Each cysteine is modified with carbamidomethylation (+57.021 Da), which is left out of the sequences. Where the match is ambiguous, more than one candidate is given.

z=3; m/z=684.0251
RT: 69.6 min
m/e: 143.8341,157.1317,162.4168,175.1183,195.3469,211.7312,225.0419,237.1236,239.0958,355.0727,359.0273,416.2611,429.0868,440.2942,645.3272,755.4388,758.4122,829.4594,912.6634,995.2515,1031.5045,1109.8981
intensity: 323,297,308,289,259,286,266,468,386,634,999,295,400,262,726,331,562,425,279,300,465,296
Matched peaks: y1 at 175.1183, a2 at 237.1236, y3 at 416.2611, y5 at 645.3272, y6 at 758.4122, y7 at 829.4594, y9 at 1031.5045
Peptide call: TYKPYGPVLSDAINDQLR
ID confidence: 0.90
Modified residues: none | Formula: C92H144N24O29 | Monoisotopic mass: 2049.0531 Da | Intensity explained: 36% | Bond coverage: 6 of 17 | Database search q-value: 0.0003 | Neutral mass: 2049.053 Da | Stretches of unproven order: T1-L9, S10-D11, N14-D15, Q16-L17

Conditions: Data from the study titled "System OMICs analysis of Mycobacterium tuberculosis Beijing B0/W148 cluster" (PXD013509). The specimen is from Mycobacterium tuberculosis. Cells grown statically in Middlebrook 7H9 with OADC, bead-beating lysis, SDS/DTT, 1D SDS-PAGE, in-gel trypsin digestion (fractionated or total load), C18 cleanup; nano-LC C18 with Q Exactive HF, data-dependent top-25 HCD. The sample: material: cells; medium: Middlebrook 7H9 with OADC; extract: whole-cell lysate, in-gel trypsin digest. Enzyme: trypsin.